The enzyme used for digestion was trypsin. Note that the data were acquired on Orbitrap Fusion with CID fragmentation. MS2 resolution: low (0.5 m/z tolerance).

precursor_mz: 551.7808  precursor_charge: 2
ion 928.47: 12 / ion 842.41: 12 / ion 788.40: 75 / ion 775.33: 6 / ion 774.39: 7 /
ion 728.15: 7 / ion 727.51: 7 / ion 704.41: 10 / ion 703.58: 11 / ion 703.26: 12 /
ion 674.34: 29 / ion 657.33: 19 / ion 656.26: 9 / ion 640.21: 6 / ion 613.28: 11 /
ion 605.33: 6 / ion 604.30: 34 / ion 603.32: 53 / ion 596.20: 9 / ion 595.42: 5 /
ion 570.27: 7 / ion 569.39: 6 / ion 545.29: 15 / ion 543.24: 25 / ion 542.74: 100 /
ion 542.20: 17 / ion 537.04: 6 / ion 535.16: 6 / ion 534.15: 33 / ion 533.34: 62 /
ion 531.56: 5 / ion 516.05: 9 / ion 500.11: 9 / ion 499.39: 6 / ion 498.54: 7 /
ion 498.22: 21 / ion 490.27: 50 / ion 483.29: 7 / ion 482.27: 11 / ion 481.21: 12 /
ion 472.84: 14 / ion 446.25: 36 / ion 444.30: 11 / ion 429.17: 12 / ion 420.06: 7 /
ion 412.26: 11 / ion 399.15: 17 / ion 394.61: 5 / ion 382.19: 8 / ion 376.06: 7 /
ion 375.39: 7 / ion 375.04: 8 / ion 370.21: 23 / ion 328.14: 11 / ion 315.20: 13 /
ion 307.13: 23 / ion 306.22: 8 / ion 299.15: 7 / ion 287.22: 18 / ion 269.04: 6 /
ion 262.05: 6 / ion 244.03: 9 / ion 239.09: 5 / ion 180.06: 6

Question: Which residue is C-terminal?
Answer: Arginine, symbol R.

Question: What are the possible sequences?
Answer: ASGVNALNNSR
ID confidence: firm

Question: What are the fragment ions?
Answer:
y2: 262.05
a4: 287.22
b4: 315.20
b5-17: 412.26
b5: 429.17
y8^2+: 444.30
y9^2+: 472.84
y4: 490.27
b6: 500.11
prec-18^2+: 542.74
b7-18: 595.42
y5: 603.32
b7: 613.28
y6-17: 657.33
y6: 674.34
b8: 727.51
y7: 788.40
b10: 928.47